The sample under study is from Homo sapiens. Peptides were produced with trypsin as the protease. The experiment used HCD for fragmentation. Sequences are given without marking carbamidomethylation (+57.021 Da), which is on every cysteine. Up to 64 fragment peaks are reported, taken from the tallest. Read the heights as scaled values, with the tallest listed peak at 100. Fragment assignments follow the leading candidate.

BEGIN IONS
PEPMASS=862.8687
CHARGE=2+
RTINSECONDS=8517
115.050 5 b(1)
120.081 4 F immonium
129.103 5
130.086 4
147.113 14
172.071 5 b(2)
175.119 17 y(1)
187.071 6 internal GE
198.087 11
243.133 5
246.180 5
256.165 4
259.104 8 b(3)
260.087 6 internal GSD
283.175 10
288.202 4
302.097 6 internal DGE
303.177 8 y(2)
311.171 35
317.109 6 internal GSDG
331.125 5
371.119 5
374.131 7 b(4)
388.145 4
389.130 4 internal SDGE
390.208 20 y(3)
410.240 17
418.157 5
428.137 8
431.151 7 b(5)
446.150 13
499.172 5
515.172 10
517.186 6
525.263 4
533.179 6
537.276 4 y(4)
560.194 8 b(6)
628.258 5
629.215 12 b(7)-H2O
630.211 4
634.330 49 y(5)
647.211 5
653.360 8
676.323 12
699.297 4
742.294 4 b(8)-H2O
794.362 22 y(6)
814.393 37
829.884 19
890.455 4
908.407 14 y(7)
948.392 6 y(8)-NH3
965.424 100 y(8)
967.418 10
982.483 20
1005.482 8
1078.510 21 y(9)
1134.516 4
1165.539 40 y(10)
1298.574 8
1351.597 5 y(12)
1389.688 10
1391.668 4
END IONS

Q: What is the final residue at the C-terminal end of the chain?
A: Arginine (R).

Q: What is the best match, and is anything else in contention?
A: {"[+43.0058]-AGSDGESIGNCPFSQR": "confident"}

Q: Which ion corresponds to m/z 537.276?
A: The peak at m/z 537.276 is the ion y(4), which here means the last 4 residues (FSQR), charge 1+.

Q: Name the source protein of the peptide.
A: Chloride intracellular channel protein 4 (CLIC4, Q9Y696), residues 25 to 40.

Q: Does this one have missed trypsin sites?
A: Zero.